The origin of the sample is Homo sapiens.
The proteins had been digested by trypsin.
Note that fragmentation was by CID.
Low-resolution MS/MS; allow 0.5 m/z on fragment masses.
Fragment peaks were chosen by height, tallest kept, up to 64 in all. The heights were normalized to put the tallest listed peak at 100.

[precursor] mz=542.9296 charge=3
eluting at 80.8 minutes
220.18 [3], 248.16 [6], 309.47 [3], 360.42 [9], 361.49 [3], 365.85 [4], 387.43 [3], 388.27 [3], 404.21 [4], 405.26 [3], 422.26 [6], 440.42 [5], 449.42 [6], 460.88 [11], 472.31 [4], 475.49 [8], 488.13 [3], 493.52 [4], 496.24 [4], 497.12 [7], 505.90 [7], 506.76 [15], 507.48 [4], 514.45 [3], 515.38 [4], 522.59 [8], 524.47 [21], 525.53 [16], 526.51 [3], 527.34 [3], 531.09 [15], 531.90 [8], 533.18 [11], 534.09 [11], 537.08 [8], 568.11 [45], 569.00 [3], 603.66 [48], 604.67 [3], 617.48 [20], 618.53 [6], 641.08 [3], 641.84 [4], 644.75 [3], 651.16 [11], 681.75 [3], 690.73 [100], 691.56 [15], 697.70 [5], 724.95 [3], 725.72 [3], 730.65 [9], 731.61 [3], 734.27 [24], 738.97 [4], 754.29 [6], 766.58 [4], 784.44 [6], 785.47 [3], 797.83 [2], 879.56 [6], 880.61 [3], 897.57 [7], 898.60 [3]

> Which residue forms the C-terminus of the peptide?
R, arginine.

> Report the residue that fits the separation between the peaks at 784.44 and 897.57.
The interval measures 113.13 and matches leucine or isoleucine (L/I), residue mass 113.08.

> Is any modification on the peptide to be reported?
Yes. To be listed: carbamidomethylation on C1 and propionamide on C3.

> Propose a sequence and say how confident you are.
C[Carbamidomethyl]SC[Propionamide]ASGFLLAADGKR, 90%

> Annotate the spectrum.
y13^2+ (690.73) | y12^2+ (603.66) | y11^2+ (568.11) | y14^2+ (734.27) | y10^2+ (524.47) | y6 (617.48) | y13^3+ (460.88) | y3 (360.42) | y7 (730.65) | y4 (475.49) | b8 (897.57) | b9^2+ (505.90) | b7 (784.44) | b3 (422.26) | b2 (248.16) | y6 M+1 (618.53) | b8-H2O (879.56) | y7^2+ (365.85) | b8-H2O M+1 (880.61) | b7 M+1 (785.47) | b8 M+1 (898.60) | y7 M+1 (731.61) | y3 M+1 (361.49)

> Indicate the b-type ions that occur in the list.
b2, b3, b7, b8 and b9.

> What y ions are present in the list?
y3, y4, y6, y7, y10, y11, y12, y13 and y14.